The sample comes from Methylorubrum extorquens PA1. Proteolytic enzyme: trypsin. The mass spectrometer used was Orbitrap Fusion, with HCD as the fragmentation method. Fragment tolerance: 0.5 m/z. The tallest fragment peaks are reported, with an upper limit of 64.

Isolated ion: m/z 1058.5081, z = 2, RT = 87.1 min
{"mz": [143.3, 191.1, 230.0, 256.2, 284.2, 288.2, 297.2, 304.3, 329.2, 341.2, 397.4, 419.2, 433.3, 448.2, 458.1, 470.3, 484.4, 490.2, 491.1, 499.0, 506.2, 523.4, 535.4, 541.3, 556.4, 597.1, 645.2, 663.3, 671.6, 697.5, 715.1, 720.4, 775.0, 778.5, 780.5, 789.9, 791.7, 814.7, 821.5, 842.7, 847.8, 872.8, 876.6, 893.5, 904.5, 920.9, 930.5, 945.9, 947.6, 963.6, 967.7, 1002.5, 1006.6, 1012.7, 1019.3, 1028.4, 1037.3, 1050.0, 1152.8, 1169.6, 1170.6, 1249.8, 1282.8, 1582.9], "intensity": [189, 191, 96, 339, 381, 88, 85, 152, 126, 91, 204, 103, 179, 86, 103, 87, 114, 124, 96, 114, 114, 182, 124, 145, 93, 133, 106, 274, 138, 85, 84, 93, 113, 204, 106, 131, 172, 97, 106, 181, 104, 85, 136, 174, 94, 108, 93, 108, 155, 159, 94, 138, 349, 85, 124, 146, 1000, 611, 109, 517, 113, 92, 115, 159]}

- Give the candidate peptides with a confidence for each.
  [Carbamyl]-FLETGENLYIDDKSC[Carbamidomethyl]LR (highly likely, 85%)

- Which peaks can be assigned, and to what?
  288.2	y2
448.2	y3
535.4	y4
663.3	y5
778.5	y6
893.5	y7
1006.6	y8
1169.6	y9
1282.8	y10
1582.9	y13
842.7	y14++
963.6	y16++
191.1	b1
304.3	b2
433.3	b3
720.4	b6
947.6	b8
876.6	y7-NH3
930.5	b8-NH3
1170.6	y9 M+1

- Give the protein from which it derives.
  Cytochrome c-L (mxaG, A0A2N9AKP1), residues 72 to 88; number of other genes with the same peptide: 2.

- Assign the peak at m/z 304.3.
  m/z 304.3 is labelled b2, which refers to the first 2 residues (FL), charge 1+.